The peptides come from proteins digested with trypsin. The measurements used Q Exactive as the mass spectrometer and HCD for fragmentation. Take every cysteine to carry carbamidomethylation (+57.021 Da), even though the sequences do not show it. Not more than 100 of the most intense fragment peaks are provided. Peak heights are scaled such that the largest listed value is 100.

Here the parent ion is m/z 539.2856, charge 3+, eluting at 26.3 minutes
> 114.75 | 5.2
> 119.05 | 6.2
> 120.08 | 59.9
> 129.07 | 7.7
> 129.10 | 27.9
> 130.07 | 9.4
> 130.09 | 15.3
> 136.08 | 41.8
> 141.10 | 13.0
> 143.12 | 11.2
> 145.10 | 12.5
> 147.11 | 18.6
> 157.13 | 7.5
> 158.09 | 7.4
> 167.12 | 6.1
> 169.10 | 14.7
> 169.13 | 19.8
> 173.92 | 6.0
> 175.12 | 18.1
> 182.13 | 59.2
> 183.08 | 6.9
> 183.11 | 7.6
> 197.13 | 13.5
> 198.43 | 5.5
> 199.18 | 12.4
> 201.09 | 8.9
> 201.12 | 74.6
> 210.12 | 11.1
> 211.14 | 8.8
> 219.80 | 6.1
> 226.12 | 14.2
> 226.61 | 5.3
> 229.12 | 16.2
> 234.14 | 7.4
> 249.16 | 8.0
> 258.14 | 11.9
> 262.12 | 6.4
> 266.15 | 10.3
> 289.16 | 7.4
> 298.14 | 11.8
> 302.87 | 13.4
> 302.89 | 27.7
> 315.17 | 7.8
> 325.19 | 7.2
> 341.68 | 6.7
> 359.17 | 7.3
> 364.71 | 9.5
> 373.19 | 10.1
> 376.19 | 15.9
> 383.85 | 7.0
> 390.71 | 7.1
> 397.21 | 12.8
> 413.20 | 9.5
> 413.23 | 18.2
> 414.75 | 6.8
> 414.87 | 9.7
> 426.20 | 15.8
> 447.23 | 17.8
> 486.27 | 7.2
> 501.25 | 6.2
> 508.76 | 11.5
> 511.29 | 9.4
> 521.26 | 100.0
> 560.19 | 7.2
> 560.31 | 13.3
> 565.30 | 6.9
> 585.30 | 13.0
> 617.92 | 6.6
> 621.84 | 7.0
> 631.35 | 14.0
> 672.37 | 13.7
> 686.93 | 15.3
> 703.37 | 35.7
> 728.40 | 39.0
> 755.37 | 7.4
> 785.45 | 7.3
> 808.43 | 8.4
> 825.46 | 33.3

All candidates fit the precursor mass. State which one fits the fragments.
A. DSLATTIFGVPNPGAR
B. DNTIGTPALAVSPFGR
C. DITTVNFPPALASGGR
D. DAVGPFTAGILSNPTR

C, peptide DITTVNFPPALASGGR. Totals of matched b and y ions: 1 for A, 1 for B, 11 for C and 1 for D.

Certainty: very strong
Labelled peaks: 201.12 a2, 120.08 imm. F, 728.40 y8, 825.46 y9, 413.23 y9²⁺, 175.12 y1, 447.23 y5, 229.12 b2, 376.19 y4, 631.35 y7, 560.31 y6, 266.15 internal PPA, 364.71 y8²⁺, 413.20 b4-H2O, 808.43 y9-NH3, 315.17 internal TVN, 289.16 y3, 158.09 y1-NH3, 359.17 y4-NH3